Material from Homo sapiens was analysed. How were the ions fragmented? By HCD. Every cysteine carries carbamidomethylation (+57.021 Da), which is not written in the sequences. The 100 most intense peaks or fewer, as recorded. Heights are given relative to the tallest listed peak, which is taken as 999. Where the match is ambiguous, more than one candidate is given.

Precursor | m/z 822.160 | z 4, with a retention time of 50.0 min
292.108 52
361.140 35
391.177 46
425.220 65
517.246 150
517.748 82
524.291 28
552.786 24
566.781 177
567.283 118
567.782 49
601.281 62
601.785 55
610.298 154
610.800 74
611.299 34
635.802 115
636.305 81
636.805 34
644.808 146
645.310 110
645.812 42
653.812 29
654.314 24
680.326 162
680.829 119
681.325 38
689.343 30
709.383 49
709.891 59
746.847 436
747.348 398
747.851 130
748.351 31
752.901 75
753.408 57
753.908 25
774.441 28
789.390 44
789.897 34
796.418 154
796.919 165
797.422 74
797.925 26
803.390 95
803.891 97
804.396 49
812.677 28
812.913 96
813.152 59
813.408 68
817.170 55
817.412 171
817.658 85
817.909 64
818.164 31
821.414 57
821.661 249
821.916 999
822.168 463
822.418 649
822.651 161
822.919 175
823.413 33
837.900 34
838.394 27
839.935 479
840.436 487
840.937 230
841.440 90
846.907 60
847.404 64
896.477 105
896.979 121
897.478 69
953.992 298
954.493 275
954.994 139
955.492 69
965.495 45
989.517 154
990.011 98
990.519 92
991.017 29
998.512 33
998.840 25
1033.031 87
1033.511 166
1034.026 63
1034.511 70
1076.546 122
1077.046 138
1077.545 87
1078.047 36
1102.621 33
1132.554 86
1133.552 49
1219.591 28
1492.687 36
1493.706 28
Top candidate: [+42.0106]-NHVIRDEEVSSADISSSSEVISQHLVSYR (confident, 99%)
Modified residues: acetylation on the N-terminus
Bonds covered: 13 of 28
Protein match: Nucleoprotein TPR (TPR, P12270)
Position in protein: 513-541
Organism: Homo sapiens
Observed mass: 3284.611 Da
Ion assignments: 822.42 = p^4 M+1; 840.44 = y15^2 M+1; 839.94 = y15^2; 822.17 = p^4; 953.99 = y17^2; 954.49 = y17^2 M+1; 840.94 = y15^2 M+2; 796.92 = y14^2 M+1; 989.52 = y8; 796.42 = y14^2; 954.99 = y17^2 M+2; 1077.05 = y20^2 M+1; 1076.55 = y20^2; 896.98 = y16^2 M+1; 896.48 = y16^2; 990.52 = y8 M+1; 841.44 = y15^2 M+3; 1033.03 = y19^2; 1077.55 = y20^2 M+2; 817.66 = p-H2O^4; 752.90 = y13^2; 797.42 = y14^2 M+2; 955.49 = y17^2 M+3; 897.48 = y16^2 M+2; 425.22 = y3; 817.91 = p-H2O^4 M+1; 709.89 = y12^2 M+1; 753.41 = y13^2 M+1; 709.38 = y12^2; 1078.05 = y20^2 M+3; 361.14 = int(SSAD); 1102.62 = y9; 818.16 = p-H2O^4 M+2; 524.29 = y4; 774.44 = y6; 797.93 = y14^2 M+3; 753.91 = y13^2 M+2